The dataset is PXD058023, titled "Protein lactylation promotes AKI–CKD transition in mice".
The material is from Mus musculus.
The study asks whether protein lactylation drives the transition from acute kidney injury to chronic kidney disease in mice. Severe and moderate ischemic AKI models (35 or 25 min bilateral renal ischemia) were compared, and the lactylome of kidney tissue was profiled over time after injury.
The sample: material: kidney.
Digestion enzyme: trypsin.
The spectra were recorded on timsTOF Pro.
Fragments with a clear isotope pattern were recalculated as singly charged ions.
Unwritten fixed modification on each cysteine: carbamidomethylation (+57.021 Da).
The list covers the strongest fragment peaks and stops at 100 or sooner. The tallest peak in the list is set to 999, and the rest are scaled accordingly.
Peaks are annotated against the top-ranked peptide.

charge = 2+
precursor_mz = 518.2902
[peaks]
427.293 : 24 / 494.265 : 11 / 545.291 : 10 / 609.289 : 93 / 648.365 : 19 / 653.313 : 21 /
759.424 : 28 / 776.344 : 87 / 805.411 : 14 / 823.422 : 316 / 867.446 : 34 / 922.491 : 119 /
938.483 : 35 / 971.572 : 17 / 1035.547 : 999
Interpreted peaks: 494.265 [y4], 609.289 [y5 +D], 823.422 [y6 +K[+86.0368]], 922.491 [y7 +V], 427.293 [b3 +IVK[+86.0368]], 545.291 [y5-CH4SO], 759.424 [y6-CH4SO], 805.411 [y6-H2O]
Ranking:
#1 IVK[+86.0368]DLM[+15.9949]SK (fairly confident)
Chemical formula: C45H82N10O15S
Calculated monoisotopic mass: 1034.5682 Da
Error: -2.3 ppm
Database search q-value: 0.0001
Precursor neutral mass: 1034.566 Da